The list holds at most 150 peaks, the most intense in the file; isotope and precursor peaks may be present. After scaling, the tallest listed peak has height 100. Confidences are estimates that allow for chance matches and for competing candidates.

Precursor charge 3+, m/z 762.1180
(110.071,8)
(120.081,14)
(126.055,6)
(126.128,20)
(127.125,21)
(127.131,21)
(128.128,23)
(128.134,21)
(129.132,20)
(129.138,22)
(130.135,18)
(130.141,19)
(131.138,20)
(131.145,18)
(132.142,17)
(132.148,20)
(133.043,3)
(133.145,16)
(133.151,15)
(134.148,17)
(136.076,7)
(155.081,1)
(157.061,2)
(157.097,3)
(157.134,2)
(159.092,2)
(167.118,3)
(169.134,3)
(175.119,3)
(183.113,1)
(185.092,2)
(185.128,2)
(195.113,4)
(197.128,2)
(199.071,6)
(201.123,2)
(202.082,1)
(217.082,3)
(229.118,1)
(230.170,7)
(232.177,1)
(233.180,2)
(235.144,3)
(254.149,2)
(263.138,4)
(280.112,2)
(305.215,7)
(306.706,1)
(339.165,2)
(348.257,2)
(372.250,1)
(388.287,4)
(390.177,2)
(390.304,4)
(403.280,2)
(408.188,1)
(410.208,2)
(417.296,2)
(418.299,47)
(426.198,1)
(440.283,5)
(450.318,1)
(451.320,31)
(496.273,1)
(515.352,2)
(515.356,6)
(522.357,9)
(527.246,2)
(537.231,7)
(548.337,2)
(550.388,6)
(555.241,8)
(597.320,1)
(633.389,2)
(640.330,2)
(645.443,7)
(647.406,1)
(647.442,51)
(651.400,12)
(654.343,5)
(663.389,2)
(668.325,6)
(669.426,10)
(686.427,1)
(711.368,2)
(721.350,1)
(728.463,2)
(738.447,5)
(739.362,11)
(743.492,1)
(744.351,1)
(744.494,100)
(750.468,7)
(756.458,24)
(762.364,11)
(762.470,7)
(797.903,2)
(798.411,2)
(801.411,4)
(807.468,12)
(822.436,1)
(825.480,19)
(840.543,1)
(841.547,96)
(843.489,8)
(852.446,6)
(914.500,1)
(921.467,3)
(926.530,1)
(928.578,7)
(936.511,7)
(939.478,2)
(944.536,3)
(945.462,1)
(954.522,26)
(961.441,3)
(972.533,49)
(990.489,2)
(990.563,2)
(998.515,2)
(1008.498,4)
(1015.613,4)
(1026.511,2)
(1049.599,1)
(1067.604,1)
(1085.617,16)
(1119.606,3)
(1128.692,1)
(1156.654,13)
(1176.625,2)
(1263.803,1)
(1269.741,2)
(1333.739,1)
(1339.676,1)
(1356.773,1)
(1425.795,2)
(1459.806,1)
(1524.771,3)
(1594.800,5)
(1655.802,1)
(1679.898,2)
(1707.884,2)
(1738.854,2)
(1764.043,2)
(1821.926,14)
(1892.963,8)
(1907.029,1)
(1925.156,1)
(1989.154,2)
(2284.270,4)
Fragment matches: 451.320 is y1 +K[+304.2071], 550.388 is y2 +V, 647.442 is y3 +P, 744.494 is y4 +P, 841.547 is y5 +P, 928.578 is y6 +S, 1015.613 is y7 +S, 1128.692 is y8 +L, 418.299 is b1 +[+304.2071]-L, 515.352 is b2 +P, 669.426 is b4 +PG, 756.458 is b5 +S, 843.489 is b6 +S, 972.533 is b7 +E, 1085.617 is b8 +L, 1156.654 is b9 +A, 1269.741 is b10 +L, 1356.773 is b11 +S, 738.447 is b5-H2O, 825.480 is b6-H2O, 954.522 is b7-H2O, 1067.604 is b8-H2O, 1425.795 is b12-H2O, 390.304 is a1, 728.463 is a5, 944.536 is a7, 155.081 is int PG, 157.097 is int SP-CO, 157.134 is int LA-CO, 167.118 is int PP-CO, 169.134 is int PV-CO, 183.113 is int LS-H2O, 185.092 is int SP, 185.128 is int LA, 195.113 is int PP, 197.128 is int PV, 199.071 is int SE-H2O, 201.123 is int LS, 217.082 is int SE, 339.165 is int PPGS, 426.198 is int PPGSS, 555.241 is int PPGSSE, 305.215 is tag ion, 126.128 is reporter ion, 127.125 is reporter ion, 127.131 is reporter ion, 128.128 is reporter ion, 128.134 is reporter ion, 129.132 is reporter ion, 129.138 is reporter ion, 130.135 is reporter ion, 130.141 is reporter ion, 131.138 is reporter ion, 131.145 is reporter ion, 132.142 is reporter ion, 132.148 is reporter ion, 133.145 is reporter ion, 133.151 is reporter ion, 134.148 is reporter ion
Rank 1: [+304.2071]-LPPGSSELALSSPPPVK[+304.2071]
Conf.: 0.99
Mods: a TMTpro tag on the N-terminus and a TMTpro tag on K17
Elemental formula: C92[13C]14H176N20[15N]4O30
Precursor mass error: -0.6 ppm
Source protein: Regulator of G-protein signaling 12 (Rgs12, O08774)
Location: 1222-1238
Protein's organism: Rattus norvegicus
Precursor neutral mass: 2283.332 Da
Order taken from the database: P3-G4

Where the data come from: organism=Rattus norvegicus. The enzyme used for digestion was trypsin. Instrument: Q Exactive HF.